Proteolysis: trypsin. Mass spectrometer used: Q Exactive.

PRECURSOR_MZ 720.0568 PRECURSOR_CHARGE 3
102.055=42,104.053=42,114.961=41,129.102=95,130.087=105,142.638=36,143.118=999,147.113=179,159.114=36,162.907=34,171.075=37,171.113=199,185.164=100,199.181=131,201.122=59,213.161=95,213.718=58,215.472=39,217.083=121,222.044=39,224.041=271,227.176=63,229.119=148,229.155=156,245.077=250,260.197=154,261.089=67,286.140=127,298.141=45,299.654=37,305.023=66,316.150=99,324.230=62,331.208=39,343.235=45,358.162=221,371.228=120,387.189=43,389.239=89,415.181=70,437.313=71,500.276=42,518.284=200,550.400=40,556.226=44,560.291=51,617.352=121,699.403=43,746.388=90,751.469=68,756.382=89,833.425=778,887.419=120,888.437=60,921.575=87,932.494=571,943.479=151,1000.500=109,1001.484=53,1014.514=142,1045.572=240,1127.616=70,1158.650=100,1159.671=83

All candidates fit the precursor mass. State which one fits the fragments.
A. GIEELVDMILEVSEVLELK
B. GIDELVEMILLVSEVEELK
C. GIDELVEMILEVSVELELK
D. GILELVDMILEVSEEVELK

B, GIDELVEMILLVSEVEELK. How many b and y ions does each candidate match? 9 for A, 16 for B, 11 for C and 8 for D.

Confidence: 99%
Peak assignments: y1 at 147.11 | y2 at 260.20 | y3 at 389.24 | y4 at 518.28 | y5 at 617.35 | y6 at 746.39 | y7 at 833.43 | y8 at 932.49 | y9 at 1045.57 | y10 at 1158.65 | b2 at 171.11 | b3 at 286.14 | b4 at 415.18 | b7 at 756.38 | b8 at 887.42 | b9 at 1000.50 | y1-H2O at 129.10 | y1-NH3 at 130.09 | y3-H2O at 371.23 | y4-H2O at 500.28 | a2 at 143.12 | a4 at 387.19 | int(LV-CO) at 185.16 | int(IL-CO) at 199.18 | int(ID-CO) at 201.12 | int(LV) at 213.16 | int(SE) at 217.08 | int(IL) at 227.18 | int(ID) at 229.12 | int(DE) at 245.08 | int(EM) at 261.09 | int(VSE-H2O) at 298.14 | int(VSE) at 316.15 | int(IDE) at 358.16 | E immonium at 102.06 | M immonium at 104.05